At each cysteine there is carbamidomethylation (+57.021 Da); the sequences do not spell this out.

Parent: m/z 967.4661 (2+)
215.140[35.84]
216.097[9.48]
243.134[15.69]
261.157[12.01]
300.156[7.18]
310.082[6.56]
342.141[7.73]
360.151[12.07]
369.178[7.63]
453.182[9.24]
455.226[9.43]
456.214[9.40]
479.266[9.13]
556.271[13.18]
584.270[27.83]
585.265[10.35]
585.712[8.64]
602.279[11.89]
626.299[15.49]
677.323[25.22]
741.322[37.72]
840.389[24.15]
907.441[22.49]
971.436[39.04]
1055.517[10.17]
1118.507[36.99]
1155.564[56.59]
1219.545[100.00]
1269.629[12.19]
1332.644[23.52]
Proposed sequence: IEGSNTITFMVDM[Oxidation]FANK - 0.99
Mods: oxidation on M13
Bond coverage: 11 of 16
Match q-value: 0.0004
Taxon: Dictyostelium discoideum
Precursor neutral mass: 1932.918 Da
Residues whose order the peaks leave open: I1-E2, S4-T6, F14-A15, N16-K17
What each peak is:
215.14	a(2)
216.10	int. NT
243.13	b(2)
261.16	y(2)
300.16	b(3)
360.15	int. GSNT
369.18	b(4)-H2O
479.27	y(4)
584.27	b(6)-H2O
602.28	b(6)
626.30	y(5)
677.32	y(6)-CH4SO
741.32	y(6)
840.39	y(7)
907.44	y(8)-CH4SO
971.44	y(8)
1118.51	y(9)
1219.55	y(10)
1332.64	y(11)

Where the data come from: In terms of species, the sample is from Dictyostelium discoideum. Peptides were generated by digestion with trypsin. The instrument was Q Exactive, and the fragmentation method was HCD.